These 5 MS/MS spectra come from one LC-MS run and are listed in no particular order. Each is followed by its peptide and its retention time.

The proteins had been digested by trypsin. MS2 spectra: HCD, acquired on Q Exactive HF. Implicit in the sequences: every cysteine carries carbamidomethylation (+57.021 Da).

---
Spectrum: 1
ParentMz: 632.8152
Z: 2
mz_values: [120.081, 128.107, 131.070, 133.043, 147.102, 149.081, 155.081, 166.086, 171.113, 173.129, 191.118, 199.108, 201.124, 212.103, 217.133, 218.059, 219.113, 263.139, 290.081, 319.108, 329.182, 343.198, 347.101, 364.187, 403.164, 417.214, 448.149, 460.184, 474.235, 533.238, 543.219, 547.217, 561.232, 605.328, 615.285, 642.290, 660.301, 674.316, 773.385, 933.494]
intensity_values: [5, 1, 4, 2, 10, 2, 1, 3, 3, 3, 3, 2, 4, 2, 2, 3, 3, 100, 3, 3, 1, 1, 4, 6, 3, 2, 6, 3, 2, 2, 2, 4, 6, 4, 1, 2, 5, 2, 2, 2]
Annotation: 120.08 is imm. F | 133.04 is imm. C(cam) | 166.09 is y1 | 171.11 is int IG | 173.13 is a2 | 199.11 is int TP | 201.12 is b2 | 218.06 is int GC | 263.14 is y2 | 290.08 is int CE | 319.11 is int TGC | 343.20 is int IGAT | 347.10 is int GCE | 364.19 is y3 | 403.16 is int CEI | 417.21 is y4-H2O | 448.15 is int TGCE | 460.18 is int GCEI | 474.24 is y5-H2O | 547.22 is b5 | 605.33 is y6 | 642.29 is b6-H2O | 660.30 is b6 | 773.39 is b7
Assignment: VTGCEIIGATPF
P(correct): 0.99
Other possibilities: none
RT (min): 49.5

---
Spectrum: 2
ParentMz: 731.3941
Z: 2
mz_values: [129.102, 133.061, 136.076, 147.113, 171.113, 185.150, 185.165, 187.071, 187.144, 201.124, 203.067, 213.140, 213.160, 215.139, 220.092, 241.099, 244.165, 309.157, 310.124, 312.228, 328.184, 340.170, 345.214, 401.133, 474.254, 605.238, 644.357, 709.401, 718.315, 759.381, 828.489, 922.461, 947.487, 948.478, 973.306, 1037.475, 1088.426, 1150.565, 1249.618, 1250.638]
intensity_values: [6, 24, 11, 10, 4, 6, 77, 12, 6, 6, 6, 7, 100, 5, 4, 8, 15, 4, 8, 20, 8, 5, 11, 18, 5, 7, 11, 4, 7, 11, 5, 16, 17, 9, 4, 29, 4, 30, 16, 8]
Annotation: 129.10 is y1-H2O | 136.08 is imm. Y | 147.11 is y1 | 171.11 is int GI | 185.17 is a2 | 213.16 is b2 | 244.17 is y2 | 312.23 is b3 | 328.18 is y3-NH3 | 345.21 is y3 | 474.25 is y4 | 644.36 is y6 | 759.38 is y7 | 922.46 is y8 | 1037.48 is y9 | 1150.57 is y10 | 1249.62 is y11
Assignment: VLVLDYDGIETPK
P(correct): 0.99
Other possibilities: none
RT (min): 45.0

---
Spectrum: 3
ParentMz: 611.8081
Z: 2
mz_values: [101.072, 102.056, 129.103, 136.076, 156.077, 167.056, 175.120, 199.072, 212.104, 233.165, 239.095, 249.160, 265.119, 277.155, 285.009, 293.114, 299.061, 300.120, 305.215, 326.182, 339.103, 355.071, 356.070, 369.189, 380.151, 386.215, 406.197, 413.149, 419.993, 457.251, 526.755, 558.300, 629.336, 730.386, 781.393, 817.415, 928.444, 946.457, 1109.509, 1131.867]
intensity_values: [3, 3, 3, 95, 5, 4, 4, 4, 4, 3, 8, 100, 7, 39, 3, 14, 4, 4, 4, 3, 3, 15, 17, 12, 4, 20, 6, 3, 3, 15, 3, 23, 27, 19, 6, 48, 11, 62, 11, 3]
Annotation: 102.06 is imm. E | 136.08 is imm. Y | 175.12 is y1 | 212.10 is int PN | 249.16 is a2 | 265.12 is int YE-CO | 277.16 is b2 | 293.11 is int YE | 369.19 is y3-NH3 | 386.22 is y3 | 406.20 is b3 | 457.25 is y4 | 558.30 is y5 | 629.34 is y6 | 730.39 is y7 | 817.42 is y8 | 928.44 is y9-H2O | 946.46 is y9
Assignment: LYESTATAPNR
P(correct): 0.99
Other possibilities: none
RT (min): 15.3

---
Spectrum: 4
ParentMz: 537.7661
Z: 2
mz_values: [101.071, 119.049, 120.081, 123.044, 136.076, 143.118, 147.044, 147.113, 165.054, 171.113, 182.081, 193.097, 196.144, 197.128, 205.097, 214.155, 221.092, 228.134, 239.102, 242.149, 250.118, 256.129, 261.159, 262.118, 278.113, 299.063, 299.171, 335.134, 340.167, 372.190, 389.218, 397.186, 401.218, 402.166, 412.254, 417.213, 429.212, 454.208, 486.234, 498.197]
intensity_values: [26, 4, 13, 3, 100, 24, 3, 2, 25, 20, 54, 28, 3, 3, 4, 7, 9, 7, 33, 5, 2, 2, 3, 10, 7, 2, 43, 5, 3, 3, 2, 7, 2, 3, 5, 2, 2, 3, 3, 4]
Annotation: 101.07 is imm. Q | 120.08 is imm. F | 136.08 is imm. Y | 143.12 is a2 | 171.11 is b2 | 182.08 is y1 | 205.10 is int FG | 214.16 is int QI-CO | 221.09 is y2-H2O | 228.13 is int VQ | 239.10 is y2 | 242.15 is int QI | 261.16 is int IF | 262.12 is int FGG | 278.11 is int GGY | 299.17 is b3 | 335.13 is int GGYG | 389.22 is int QIF | 402.17 is y3 | 412.25 is b4
Assignment: AVQIFGGYGY
P(correct): 0.99
Other possibilities: none
RT (min): 49.7

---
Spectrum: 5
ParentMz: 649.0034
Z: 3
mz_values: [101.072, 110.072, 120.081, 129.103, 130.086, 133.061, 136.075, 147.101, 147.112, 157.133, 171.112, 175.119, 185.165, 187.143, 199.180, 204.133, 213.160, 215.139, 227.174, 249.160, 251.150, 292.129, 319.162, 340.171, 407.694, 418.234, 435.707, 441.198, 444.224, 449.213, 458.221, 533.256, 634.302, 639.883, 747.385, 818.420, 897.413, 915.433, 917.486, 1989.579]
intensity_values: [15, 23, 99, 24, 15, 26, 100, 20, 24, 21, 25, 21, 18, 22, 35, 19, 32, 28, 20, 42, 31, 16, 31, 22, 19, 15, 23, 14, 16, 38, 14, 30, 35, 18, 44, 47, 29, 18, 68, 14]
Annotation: 110.07 is imm. H | 120.08 is imm. F | 129.10 is y1-H2O | 130.09 is y1-NH3 | 147.11 is y1 | 171.11 is int VA | 185.17 is int IV-CO | 187.14 is int TI-CO | 204.13 is y2 | 213.16 is int IV | 215.14 is int TI | 251.15 is b2 | 319.16 is y3 | 407.69 is b7^2 | 418.23 is y4 | 449.21 is b8-H2O^2 | 458.22 is b8^2 | 533.26 is y5 | 634.30 is y6 | 747.39 is y7 | 818.42 is y8 | 897.41 is b8-H2O | 915.43 is b8 | 917.49 is y9
Assignment: IHSTFNNTIVAITDVDGK
P(correct): 0.99
Other possibilities: none
RT (min): 49.1